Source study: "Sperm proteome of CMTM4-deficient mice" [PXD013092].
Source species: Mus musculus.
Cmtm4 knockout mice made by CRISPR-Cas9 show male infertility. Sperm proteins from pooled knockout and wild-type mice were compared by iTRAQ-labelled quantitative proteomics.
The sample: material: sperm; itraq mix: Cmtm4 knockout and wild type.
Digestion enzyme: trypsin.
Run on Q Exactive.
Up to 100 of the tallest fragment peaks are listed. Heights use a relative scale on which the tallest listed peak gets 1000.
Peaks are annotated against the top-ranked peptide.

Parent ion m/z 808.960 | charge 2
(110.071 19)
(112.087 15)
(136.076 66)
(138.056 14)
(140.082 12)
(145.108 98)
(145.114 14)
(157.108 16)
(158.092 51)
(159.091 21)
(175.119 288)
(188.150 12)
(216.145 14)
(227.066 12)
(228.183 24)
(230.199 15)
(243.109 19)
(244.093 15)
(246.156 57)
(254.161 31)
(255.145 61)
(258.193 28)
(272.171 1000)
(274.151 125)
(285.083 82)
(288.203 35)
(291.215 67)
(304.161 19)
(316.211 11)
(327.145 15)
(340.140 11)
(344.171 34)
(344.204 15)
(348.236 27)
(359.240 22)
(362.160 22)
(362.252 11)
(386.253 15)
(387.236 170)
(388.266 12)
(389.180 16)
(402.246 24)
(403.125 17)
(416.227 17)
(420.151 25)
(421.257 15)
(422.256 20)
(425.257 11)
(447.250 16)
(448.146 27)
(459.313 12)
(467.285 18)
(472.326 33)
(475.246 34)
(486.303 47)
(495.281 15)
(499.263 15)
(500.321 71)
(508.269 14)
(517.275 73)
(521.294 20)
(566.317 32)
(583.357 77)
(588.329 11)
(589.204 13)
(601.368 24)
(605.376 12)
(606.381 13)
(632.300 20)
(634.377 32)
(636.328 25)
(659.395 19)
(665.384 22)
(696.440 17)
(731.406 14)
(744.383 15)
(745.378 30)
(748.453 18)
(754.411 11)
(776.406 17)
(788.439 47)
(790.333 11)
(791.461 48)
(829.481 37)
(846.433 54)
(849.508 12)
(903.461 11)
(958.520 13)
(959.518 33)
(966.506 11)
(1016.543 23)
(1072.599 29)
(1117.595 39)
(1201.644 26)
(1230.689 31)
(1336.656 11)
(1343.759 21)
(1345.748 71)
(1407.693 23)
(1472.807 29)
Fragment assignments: {"y2": 272.171, "y1": 175.119, "b2": 387.236, "b1": 274.151, "cleaved tag": 145.108, "b4-H2O": 583.357, "int. DEK[iTRAQ4plex]": 517.275, "b3": 500.321, "b9": 1345.748, "y2-NH3": 255.145, "a1": 246.156, "y1-NH3": 158.092, "y5": 788.439, "y8": 1117.595, "b6": 829.481, "a3": 472.326, "y9": 1230.689, "y2-H2O": 254.161, "int. EK[iTRAQ4plex]": 402.246, "b4": 601.368, "y7": 1016.543, "a2": 359.240, "y10": 1343.759, "int. DEK[iTRAQ4plex]D": 632.300, "y4": 659.395, "b5-H2O": 696.440, "y1-H2O": 157.108, "int. DEK[iTRAQ4plex]-H2O": 499.263, "R-NH3 immonium": 112.087, "b7": 958.520, "y6": 903.461}
Top candidate: [iTRAQ4plex]-ELLTLDEK[iTRAQ4plex]DPR (prob. 99%)
Source protein: Small ribosomal subunit protein uS4 (Rps9, Q6ZWN5)
Protein positions: 59-69